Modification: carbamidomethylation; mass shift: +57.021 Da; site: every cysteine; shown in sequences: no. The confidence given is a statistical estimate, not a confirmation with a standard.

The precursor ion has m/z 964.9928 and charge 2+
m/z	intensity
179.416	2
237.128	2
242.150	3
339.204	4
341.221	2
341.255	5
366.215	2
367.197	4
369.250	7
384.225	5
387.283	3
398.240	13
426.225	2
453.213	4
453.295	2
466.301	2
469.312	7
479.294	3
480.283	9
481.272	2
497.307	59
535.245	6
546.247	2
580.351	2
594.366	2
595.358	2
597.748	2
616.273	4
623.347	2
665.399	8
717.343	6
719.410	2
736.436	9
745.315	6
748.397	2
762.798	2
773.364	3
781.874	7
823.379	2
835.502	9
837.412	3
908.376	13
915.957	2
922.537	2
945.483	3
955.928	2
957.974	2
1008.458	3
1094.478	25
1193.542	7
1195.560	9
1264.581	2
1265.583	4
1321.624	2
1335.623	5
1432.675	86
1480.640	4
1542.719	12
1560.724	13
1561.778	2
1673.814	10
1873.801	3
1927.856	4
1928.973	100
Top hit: VGVLQPAAVSVYEYYDR
Match probability: 99%
Molecular formula: C89H133N21O27 | Calculated mass: 1927.9680 Da | Precursor mass error: +1.6 ppm | Intensity explained: 80% | Measured neutral mass: 1927.971 Da
Fragment matches:
453.213  y3
616.273  y4
745.315  y5
908.376  y6
1094.478  y8
1193.542  y9
1264.581  y10
1335.623  y11
1432.675  y12
1560.724  y13
1673.814  y14
837.412  y14 2+
369.250  b4
497.307  b5
594.366  b6
665.399  b7
736.436  b8
835.502  b9
922.537  b10
1542.719  y13-H2O
479.294  b5-H2O
480.283  b5-NH3
719.410  b8-NH3
341.255  a4
469.312  a5
1928.973  precursor
242.150  int LQ
339.204  int LQP
398.240  int GVLQ

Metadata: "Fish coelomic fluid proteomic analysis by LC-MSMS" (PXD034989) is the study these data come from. For digestion, trypsin was used. The spectra were recorded on timsTOF Pro.